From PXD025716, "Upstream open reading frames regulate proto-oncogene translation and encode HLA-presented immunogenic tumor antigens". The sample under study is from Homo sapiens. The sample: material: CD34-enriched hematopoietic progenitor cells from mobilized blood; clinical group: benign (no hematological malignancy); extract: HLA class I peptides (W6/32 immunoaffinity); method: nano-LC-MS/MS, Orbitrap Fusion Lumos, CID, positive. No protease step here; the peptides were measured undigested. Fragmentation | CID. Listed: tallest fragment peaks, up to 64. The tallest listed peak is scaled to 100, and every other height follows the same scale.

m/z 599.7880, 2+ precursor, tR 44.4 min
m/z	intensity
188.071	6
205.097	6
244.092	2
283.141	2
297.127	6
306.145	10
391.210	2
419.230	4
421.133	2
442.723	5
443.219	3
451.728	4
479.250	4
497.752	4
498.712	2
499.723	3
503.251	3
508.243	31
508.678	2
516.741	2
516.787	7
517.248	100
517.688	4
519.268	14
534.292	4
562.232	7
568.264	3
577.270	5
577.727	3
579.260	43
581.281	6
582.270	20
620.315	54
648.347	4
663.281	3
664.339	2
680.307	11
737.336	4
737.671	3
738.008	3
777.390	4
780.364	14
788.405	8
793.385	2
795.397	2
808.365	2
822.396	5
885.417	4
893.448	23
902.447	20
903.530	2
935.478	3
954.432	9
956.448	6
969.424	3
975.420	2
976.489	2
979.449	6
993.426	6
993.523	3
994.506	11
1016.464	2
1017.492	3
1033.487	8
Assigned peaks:
ion	m/z
internal PAN	283.141
y2	297.127
b3	391.210
b8-H2O(2+)	442.723
b8-NH3(2+)	443.219
b8(2+)	451.728
b9-H2O(2+)	508.243
b9(2+)	517.248
b4	519.268
y5-NH3	562.232
y5	579.260
b5	620.315
y6-NH3	663.281
y6	680.307
b7	788.405
y7	808.365
b8-NH3	885.417
b8	902.447
b9-NH3	1016.464
b9	1033.487
Putative peptide: RYAQTPANMF
Estimated probability: 0.99
PTMs: none | Theoretical neutral mass: 1197.5601 Da | Share of listed intensity explained: 60% | Cleavages seen: 6 of 9 | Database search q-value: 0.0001 | Taxon: Homo sapiens | Observed mass: 1197.561 Da